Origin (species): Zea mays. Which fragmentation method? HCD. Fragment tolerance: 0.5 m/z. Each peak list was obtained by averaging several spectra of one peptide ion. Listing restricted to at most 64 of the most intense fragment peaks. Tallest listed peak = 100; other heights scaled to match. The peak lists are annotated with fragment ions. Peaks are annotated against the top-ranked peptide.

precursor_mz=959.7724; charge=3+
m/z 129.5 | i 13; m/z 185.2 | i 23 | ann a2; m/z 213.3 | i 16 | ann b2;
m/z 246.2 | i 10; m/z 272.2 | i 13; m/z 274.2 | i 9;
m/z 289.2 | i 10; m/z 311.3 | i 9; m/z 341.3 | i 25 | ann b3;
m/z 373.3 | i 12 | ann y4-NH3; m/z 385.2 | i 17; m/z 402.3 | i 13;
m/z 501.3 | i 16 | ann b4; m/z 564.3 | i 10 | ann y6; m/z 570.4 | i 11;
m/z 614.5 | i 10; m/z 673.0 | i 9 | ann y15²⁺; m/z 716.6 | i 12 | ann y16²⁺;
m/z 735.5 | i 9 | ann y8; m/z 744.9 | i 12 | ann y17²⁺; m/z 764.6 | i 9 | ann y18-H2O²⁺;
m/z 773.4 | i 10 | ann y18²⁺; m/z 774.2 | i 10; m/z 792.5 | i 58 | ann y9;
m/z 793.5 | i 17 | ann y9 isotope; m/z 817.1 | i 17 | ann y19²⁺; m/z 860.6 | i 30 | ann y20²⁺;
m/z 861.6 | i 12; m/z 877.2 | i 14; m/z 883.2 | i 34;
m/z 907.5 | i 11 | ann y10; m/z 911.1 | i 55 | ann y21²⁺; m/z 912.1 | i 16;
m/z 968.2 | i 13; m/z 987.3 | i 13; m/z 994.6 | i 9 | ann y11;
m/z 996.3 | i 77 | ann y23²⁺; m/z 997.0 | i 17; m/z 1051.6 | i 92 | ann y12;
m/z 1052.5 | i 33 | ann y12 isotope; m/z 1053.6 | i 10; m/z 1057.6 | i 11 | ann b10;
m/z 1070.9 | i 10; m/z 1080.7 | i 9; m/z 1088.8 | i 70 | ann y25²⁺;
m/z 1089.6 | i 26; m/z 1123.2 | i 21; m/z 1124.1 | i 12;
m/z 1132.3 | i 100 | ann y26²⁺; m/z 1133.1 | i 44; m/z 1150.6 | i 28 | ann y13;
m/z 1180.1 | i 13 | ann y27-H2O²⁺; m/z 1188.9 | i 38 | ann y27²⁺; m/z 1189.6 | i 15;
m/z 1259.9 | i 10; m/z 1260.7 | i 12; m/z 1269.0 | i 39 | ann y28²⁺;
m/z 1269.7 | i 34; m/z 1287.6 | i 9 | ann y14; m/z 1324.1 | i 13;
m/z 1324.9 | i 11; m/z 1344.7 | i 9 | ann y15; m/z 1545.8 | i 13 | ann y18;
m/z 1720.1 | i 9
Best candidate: VLQC[+57.0215]LSGQ[+0.9840]GLTSSGGSGHVGSDGGNSSGASR (0.99)
Modifications: carbamidomethylation on C4 and deamidation on Q8; Theoretical neutral mass: 2876.2955 Da; Backbone bonds with an ion: 21 of 30; Residues the ladder does not order: V1-L2, G7-Q8, G9-L10, G24-N25, S26-R31